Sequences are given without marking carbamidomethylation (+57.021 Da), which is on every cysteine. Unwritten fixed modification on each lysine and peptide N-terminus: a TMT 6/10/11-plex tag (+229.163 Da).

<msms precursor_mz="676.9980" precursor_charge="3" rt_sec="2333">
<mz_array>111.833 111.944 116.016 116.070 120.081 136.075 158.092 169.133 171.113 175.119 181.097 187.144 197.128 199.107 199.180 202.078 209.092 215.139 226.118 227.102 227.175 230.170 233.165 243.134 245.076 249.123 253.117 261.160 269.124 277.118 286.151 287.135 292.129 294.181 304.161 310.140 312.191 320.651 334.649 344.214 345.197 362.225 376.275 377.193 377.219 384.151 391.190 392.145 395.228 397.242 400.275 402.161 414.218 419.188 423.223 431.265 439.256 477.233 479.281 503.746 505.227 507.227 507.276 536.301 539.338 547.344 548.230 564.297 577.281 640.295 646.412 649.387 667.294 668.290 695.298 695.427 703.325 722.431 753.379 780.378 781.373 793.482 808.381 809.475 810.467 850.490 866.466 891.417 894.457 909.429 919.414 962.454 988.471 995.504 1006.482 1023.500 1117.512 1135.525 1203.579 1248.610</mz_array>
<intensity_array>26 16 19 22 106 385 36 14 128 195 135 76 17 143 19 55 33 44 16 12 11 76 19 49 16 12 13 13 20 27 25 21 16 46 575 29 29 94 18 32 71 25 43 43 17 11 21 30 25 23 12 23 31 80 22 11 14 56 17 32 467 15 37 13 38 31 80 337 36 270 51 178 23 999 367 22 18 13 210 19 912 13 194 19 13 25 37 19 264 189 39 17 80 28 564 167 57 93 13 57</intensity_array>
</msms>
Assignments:
mz,ion
175.119,y1
304.161,y2
419.188,y3
548.230,y4
695.298,y5
808.381,y6
909.429,y7
1006.482,y8
503.746,y8(2+)
1135.525,y9
1248.610,y10
345.197,b1
505.227,b2
668.290,b3
781.373,b4
894.457,b5
1023.500,b6
158.092,y1-NH3
286.151,y2-H2O
287.135,y2-NH3
402.161,y3-NH3
891.417,y7-H2O
988.471,y8-H2O
1117.512,y9-H2O
1203.579,b8-H2O
477.233,a2
640.295,a3
753.379,a4
866.466,a5
995.504,a6
171.113,PT-CO internal
181.097,PT-H2O internal
187.144,TI-CO internal
197.128,TI-H2O internal
199.107,PT internal
199.180,II-CO internal
209.092,EP-H2O internal
215.139,TI internal
227.102,EP internal
227.175,II internal
233.165,IF-CO internal
243.134,IE internal
245.076,ED internal
249.123,FE-CO internal
261.160,IF internal
277.118,FE internal
294.181,PTI-H2O internal
312.191,PTI internal
392.145,FED internal
703.325,PTIFED internal
120.081,imm F
136.075,imm Y
230.170,cleaved tag
Peptide call: DCYIIEPTIFEDER - secure
Elemental formula: C87[13C]4H138N19[15N]O30S
Calculated monoisotopic mass: 2027.9713 Da
Precursor error: +0.4 ppm
Share of listed intensity explained: 82%
Backbone bonds with an ion: 13 of 13
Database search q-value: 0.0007

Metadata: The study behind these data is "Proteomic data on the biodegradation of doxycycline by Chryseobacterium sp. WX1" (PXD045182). Species: Chryseobacterium sp. P567. Experimental condition: strain: WX1; material: cells; time: 24 h; medium: doxycycline degradation medium. The sample was digested using trypsin. Fragmentation by HCD; spectra measured on Orbitrap Exploris 480.